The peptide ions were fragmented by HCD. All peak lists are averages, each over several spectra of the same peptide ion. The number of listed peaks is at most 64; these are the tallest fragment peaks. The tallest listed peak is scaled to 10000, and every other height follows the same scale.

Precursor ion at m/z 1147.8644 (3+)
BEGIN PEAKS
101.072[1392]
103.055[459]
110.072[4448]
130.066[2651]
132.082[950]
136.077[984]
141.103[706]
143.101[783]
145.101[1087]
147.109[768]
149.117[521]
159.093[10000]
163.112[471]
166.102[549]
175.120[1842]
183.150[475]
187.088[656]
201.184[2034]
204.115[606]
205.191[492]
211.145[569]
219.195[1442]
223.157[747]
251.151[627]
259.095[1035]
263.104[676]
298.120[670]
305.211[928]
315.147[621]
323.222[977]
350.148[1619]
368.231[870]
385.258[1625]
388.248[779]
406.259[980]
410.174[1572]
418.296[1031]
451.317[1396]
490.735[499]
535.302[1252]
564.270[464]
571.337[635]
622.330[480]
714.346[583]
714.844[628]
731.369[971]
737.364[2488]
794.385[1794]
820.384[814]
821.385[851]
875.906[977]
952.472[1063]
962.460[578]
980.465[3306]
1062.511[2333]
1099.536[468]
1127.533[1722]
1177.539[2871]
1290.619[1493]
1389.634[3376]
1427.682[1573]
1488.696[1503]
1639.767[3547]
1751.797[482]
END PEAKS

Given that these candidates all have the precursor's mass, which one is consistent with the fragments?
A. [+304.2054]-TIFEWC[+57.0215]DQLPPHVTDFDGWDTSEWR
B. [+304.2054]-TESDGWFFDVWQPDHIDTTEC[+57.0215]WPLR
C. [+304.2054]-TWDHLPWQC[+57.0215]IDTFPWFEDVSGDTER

Answer: B ([+304.2054]-TESDGWFFDVWQPDHIDTTEC[+57.0215]WPLR).

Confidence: 0.99
Ion assignments: {"101.072": "imm. Q", "110.072": "imm. H", "159.093": "imm. W", "175.120": "y(1)", "183.150": "int(PL-CO)", "211.145": "int(PL)", "223.157": "int(HI-CO)", "251.151": "int(HI)", "263.104": "int(FD)", "305.211": "whole tag", "315.147": "int(WQ)", "350.148": "int(PDH)", "368.231": "y(3)-NH3", "385.258": "y(3)", "406.259": "b(1)", "410.174": "int(FFD)", "535.302": "b(2)", "571.337": "y(4)", "622.330": "b(3)", "714.346": "y(11) 2+", "714.844": "y(11) 2+ iso1", "731.369": "y(5)", "737.364": "b(4)", "794.385": "b(5)", "820.384": "y(13) 2+", "875.906": "y(14)-NH3 2+", "952.472": "a(6)", "962.460": "b(6)-H2O", "980.465": "b(6)", "1062.511": "y(8)", "1099.536": "a(7)", "1127.533": "b(7)", "1177.539": "y(9)", "1290.619": "y(10)", "1389.634": "b(9)", "1427.682": "y(11)", "1488.696": "b(10)", "1639.767": "y(13)"}